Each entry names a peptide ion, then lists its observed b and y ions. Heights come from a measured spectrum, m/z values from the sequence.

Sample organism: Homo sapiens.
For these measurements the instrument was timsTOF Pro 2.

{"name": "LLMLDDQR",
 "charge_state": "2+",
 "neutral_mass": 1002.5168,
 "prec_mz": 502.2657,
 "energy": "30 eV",
 "peaks": [[227.175, 8, "b(2)"], [303.178, 31, "y(2)"], [358.216, 5, "b(3)"], [418.204, 9, "y(3)"], [533.231, 31, "y(4)"], [646.315, 71, "y(5)"], [777.356, 100, "y(6)"], [890.440, 34, "y(7)"]]}

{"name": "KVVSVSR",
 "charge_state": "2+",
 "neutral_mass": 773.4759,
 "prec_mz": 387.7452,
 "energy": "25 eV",
 "peaks": [[228.171, 1, "b(2)"], [262.151, 6, "y(2)"], [327.239, 3, "b(3)"], [361.219, 7, "y(3)"], [414.271, 8, "b(4)"], [448.251, 26, "y(4)"], [513.340, 6, "b(5)"], [547.320, 100, "y(5)"], [600.372, 11, "b(6)"], [646.388, 90, "y(6)"]]}

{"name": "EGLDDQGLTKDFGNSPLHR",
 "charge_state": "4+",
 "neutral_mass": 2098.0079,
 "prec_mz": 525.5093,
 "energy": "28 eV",
 "peaks": [[305.177, 85, "y(5)^2"], [312.178, 60, "y(2)"], [390.709, 43, "y(7)^2"], [425.262, 35, "y(3)"], [464.243, 44, "y(8)^2"], [521.757, 51, "y(9)^2"], [522.315, 86, "y(4)"], [530.209, 34, "b(5)"], [585.804, 65, "y(10)^2"], [609.347, 32, "y(5)"], [636.328, 100, "y(11)^2"], [660.309, 38, "b(12)^2"], [692.870, 91, "y(12)^2"], [721.381, 39, "y(13)^2"], [723.390, 46, "y(6)"], [780.411, 82, "y(7)"], [785.410, 100, "y(14)^2"], [789.358, 46, "b(15)^2"], [828.373, 45, "b(8)"], [900.437, 58, "y(16)^2"], [927.480, 55, "y(8)"], [929.421, 18, "b(9)"], [1042.506, 30, "y(9)"], [1170.601, 8, "y(10)"]]}

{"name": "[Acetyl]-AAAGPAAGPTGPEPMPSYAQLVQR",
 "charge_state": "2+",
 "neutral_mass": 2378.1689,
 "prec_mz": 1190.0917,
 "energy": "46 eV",
 "peaks": [[256.129, 21, "b(3)"], [303.178, 72, "y(2)"], [313.151, 72, "b(4)"], [402.246, 62, "y(3)"], [410.203, 100, "b(5)"], [481.241, 45, "b(6)"], [515.330, 80, "y(4)"], [552.278, 51, "b(7)"], [609.299, 45, "b(8)"], [643.389, 19, "y(5)"], [706.352, 42, "b(9)"], [714.426, 68, "y(6)"], [807.400, 87, "b(10)"], [864.421, 42, "b(11)"], [877.489, 22, "y(7)"], [964.521, 81, "y(8)"], [1061.574, 49, "y(9)"], [1090.516, 43, "b(13)"], [1289.667, 31, "y(11)"], [1318.610, 20, "b(15)"], [1418.710, 10, "y(12)"], [1515.762, 43, "y(13)"], [1572.784, 22, "y(14)"]]}

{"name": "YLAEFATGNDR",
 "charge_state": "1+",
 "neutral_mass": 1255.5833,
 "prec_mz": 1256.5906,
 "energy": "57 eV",
 "peaks": [[277.155, 100, "b(2)"], [633.295, 37, "y(6)"], [780.363, 68, "y(7)"], [853.409, 92, "b(8)"], [1093.527, 80, "y(10)"]]}

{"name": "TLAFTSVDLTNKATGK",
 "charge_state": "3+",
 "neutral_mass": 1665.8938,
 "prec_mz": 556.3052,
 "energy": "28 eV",
 "peaks": [[215.139, 21, "b(2)"], [286.176, 27, "b(3)"], [305.182, 21, "y(3)"], [376.219, 33, "y(4)"], [416.748, 29, "y(8)^2"], [504.314, 15, "y(5)"], [567.312, 20, "y(11)^2"], [617.836, 52, "y(12)^2"], [618.357, 33, "y(6)"], [691.370, 70, "y(13)^2"], [719.405, 32, "y(7)"], [720.393, 4, "b(7)"], [726.888, 100, "y(14)^2"], [783.430, 25, "y(15)^2"], [832.489, 20, "y(8)"], [835.420, 29, "b(8)"], [947.516, 63, "y(9)"], [948.504, 12, "b(9)"], [1046.584, 16, "y(10)"], [1133.616, 26, "y(11)"], [1234.664, 4, "y(12)"]]}

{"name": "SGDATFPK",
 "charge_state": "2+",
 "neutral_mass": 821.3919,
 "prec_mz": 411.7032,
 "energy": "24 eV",
 "peaks": [[244.166, 56, "y(2)"], [260.088, 24, "b(3)"], [331.125, 30, "b(4)"], [391.234, 13, "y(3)"], [432.173, 10, "b(5)"], [492.282, 45, "y(4)"], [563.319, 20, "y(5)"], [678.346, 100, "y(6)"], [735.367, 83, "y(7)"]]}